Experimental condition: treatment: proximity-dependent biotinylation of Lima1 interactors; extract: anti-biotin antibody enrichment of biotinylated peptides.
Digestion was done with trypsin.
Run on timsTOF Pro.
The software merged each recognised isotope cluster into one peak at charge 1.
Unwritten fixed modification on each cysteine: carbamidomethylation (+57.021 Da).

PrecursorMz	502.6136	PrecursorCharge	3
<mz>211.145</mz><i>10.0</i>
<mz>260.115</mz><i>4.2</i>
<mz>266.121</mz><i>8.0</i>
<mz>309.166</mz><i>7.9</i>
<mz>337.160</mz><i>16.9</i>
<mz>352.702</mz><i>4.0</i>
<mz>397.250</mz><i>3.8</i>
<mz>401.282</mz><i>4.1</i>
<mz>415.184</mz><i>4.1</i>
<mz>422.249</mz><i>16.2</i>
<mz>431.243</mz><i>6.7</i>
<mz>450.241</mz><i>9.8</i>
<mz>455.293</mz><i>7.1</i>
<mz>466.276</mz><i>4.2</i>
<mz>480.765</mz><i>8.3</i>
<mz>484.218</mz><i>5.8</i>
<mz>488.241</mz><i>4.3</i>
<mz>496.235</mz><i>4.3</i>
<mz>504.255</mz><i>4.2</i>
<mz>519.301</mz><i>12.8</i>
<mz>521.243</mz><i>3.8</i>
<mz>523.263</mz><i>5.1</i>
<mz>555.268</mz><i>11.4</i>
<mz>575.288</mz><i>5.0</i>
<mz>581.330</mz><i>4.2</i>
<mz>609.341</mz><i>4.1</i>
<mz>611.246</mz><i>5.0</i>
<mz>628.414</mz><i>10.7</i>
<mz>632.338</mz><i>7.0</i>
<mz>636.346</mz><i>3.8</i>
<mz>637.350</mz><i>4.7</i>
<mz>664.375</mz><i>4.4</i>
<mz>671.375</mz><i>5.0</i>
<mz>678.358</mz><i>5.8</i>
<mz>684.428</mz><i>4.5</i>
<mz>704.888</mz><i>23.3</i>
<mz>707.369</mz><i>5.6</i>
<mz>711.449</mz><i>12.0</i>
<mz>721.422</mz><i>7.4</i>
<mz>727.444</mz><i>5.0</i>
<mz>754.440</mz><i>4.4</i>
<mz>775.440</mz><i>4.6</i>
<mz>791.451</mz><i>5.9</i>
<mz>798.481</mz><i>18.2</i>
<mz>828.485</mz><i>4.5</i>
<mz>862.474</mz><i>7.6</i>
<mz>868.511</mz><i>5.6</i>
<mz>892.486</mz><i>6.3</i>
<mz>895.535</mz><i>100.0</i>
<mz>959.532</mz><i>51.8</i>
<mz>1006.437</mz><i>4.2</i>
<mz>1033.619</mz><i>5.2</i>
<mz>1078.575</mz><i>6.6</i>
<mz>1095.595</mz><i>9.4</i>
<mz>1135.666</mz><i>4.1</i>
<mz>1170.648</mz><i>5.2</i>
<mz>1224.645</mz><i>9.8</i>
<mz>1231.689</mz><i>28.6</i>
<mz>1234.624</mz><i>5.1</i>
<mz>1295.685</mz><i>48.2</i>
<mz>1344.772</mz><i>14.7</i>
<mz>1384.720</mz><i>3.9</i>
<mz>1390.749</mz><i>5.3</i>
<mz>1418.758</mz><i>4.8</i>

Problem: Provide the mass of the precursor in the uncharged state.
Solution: Computed: 1504.819 Da. Method: (m/z − 1.00728) × 3.

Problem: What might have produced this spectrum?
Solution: PIAAGHPSM(ox)NLLLR, probability 99%

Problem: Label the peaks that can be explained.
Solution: {"b2": 211.145, "internal-AAGH": 337.160, "y3": 401.282, "y5": 628.414, "y13^2+": 704.888, "y6-64": 711.449, "y6": 775.440, "y7-64": 798.481, "y7": 862.474, "y8-64": 895.535, "y8": 959.532, "y9-18": 1078.575, "y11": 1224.645, "y12-64": 1231.689, "y12": 1295.685, "y13-64": 1344.772, "y13-18": 1390.749}

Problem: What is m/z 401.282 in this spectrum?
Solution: You are looking at y3 at m/z 401.282, which corresponds to the last 3 residues (LLR), charge 1+.

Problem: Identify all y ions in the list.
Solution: y3, y5, y6, y7, y8, y11, y12 and y13.

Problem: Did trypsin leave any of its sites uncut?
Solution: No missed cleavages.

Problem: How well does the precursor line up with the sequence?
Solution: Compared with the calculated m/z (502.6134), the error amounts to +0.4 ppm.